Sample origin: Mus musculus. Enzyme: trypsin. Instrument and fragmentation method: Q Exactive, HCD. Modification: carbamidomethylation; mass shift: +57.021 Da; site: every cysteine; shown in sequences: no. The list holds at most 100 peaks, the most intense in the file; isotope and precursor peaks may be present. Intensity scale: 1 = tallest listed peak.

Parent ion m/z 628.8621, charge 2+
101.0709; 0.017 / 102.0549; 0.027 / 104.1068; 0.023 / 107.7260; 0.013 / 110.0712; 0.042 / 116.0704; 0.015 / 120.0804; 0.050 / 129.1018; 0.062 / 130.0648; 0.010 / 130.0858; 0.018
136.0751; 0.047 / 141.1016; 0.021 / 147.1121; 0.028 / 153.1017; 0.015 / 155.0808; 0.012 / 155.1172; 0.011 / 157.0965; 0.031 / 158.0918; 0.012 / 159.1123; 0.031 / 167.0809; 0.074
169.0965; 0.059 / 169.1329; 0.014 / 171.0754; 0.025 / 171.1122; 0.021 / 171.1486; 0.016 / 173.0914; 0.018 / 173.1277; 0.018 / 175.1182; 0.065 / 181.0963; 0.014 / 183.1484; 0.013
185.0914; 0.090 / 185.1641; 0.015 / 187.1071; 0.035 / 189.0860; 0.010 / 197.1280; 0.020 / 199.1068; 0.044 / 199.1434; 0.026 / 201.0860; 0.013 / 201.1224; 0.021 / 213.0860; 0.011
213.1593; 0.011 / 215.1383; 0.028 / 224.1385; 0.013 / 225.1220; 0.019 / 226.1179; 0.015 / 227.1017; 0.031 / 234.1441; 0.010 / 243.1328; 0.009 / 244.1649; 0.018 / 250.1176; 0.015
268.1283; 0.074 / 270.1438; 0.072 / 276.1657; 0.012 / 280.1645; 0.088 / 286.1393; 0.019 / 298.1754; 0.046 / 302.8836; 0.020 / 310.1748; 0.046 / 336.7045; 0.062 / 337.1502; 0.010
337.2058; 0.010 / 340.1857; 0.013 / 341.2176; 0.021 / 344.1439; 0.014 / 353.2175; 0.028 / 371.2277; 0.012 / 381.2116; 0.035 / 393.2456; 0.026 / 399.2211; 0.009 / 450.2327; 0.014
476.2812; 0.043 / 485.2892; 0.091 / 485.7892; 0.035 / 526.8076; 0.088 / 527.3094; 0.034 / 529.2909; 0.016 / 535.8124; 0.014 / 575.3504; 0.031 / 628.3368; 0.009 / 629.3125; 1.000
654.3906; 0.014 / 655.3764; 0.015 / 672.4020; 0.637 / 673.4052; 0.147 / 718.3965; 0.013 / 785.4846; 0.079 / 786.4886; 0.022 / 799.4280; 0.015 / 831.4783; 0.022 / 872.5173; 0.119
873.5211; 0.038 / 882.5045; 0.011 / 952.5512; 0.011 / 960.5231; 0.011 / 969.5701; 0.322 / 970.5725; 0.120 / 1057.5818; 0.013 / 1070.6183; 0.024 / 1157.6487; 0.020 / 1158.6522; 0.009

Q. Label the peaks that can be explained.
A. 157.0965 is int(PS-CO), 158.0918 is y1-NH3, 159.1123 is a2, 167.0809 is int(PS-H2O), 169.0965 is b2-H2O, 169.1329 is int(PV-CO), 171.0754 is int(ST-H2O), 171.1122 is int(TP-CO), 173.1277 is int(SL-CO), 175.1182 is y1, 181.0963 is int(TP-H2O), 185.0914 is int(PS), 187.1071 is b2, 189.0860 is int(ST), 197.1280 is int(PV), 199.1068 is int(TP), 201.1224 is int(SL), 215.1383 is int(LT), 268.1283 is int(STP-H2O), 270.1438 is b3-H2O, 276.1657 is y2, 280.1645 is int(PSL-H2O), 286.1393 is int(STP), 298.1754 is int(PSL), 336.7045 is y6(2+), 337.2058 is y6(2+) isotope, 393.2456 is y7(2+), 399.2211 is int(TPSL), 476.2812 is y4, 485.2892 is y9(2+), 485.7892 is y9(2+) isotope, 526.8076 is y10-H2O(2+), 527.3094 is y10-H2O(2+) isotope, 535.8124 is y10(2+), 575.3504 is y5, 654.3906 is y6-H2O, 655.3764 is y6-NH3, 672.4020 is y6, 673.4052 is y6 isotope, 785.4846 is y7, 786.4886 is y7 isotope, 872.5173 is y8, 873.5211 is y8 isotope, 952.5512 is y9-NH3, 969.5701 is y9, 970.5725 is y9 isotope, 1070.6183 is y10, 1157.6487 is y11, 1158.6522 is y11 isotope

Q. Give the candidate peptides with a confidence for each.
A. VSTPSLPVSLTR
Probability correct: 99%

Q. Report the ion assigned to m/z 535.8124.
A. m/z: 535.8124 | Ion: y10(2+) | Description: the last 10 residues (TPSLPVSLTR), charge 2+

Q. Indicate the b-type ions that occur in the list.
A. b2.